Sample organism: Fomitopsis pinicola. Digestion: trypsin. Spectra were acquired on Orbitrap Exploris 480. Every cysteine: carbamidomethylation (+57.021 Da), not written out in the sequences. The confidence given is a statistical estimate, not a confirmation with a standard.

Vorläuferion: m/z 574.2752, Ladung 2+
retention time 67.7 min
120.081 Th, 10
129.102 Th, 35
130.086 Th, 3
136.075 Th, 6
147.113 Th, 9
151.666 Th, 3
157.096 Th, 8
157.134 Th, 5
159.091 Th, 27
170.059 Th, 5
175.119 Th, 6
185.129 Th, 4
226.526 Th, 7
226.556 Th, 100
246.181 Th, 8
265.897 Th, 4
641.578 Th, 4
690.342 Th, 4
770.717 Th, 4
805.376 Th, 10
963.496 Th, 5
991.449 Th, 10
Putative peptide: GVWDEEWVK, probability 0.99
Modified residues: none
Share of listed intensity explained: 41%
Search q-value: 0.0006
Marked peaks: 129.102 a2, 130.086 y1-NH3, 147.113 y1, 157.096 b2, 159.091 W immonium, 246.181 y2, 690.342 y5, 805.376 y6, 991.449 y7